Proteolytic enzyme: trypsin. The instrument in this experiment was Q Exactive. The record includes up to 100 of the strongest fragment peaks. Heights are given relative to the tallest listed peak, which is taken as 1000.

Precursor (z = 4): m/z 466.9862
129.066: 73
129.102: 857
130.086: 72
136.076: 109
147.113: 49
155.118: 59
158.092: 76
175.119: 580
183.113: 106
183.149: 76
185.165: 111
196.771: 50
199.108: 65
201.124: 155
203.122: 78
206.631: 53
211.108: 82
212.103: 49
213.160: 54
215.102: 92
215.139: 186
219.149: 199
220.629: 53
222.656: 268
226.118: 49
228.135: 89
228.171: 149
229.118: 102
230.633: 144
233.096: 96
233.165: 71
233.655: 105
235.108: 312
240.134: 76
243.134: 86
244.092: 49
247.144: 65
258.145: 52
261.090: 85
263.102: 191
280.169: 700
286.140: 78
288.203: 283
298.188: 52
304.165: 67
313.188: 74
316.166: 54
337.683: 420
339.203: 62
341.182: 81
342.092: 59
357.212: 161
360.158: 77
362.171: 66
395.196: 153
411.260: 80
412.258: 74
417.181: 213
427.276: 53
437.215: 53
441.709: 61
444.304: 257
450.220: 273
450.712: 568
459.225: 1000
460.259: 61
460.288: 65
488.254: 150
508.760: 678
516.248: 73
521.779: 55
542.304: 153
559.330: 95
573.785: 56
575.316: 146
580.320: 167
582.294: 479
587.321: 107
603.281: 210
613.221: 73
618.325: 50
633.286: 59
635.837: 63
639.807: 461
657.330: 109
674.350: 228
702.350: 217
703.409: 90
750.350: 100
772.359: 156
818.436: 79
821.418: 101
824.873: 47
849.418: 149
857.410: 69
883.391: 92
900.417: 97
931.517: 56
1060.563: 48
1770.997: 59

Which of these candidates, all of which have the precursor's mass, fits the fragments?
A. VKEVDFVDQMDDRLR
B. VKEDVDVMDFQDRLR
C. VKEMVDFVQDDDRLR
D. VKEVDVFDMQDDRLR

C
How many b and y ions does each candidate match? 10 for A, 9 for B, 18 for C and 10 for D.

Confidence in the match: 98%
Peaks accounted for: y1-NH3 = 158.092, y1 = 175.119, int VD = 215.102, int FV-CO = 219.149, y3 2+ = 222.656, int VQ = 228.135, b2 = 228.171, int EM-CO = 233.096, int DF-CO = 235.108, int KE-H2O = 240.134, int QD = 244.092, int FV = 247.144, int KE = 258.145, int EM = 261.090, int DF = 263.102, y4 2+ = 280.169, y2 = 288.203, y5 2+ = 337.683, b3-H2O = 339.203, b3 = 357.212, int EMV = 360.158, int VDF = 362.171, y6 2+ = 395.196, y3-NH3 = 427.276, y3 = 444.304, y7-H2O 2+ = 450.220, y7-NH3 2+ = 450.712, y7 2+ = 459.225, a4 = 460.259, b4 = 488.254, y8 2+ = 508.760, y4-NH3 = 542.304, y4 = 559.330, y9-NH3 2+ = 573.785, y9 2+ = 582.294, b5 = 587.321, y10 2+ = 639.807, y5-NH3 = 657.330, a6 = 674.350, b6 = 702.350, y6-NH3 = 772.359, a7 = 821.418, b7 = 849.418, y7-NH3 = 900.417
Another precursor seems to contribute: LEVELDKDTLAR (3+), giving b2 = 243.134, y4 = 460.288, y5 = 575.316, y6 = 703.409, y7 = 818.436, y8 = 931.517, y9 = 1060.563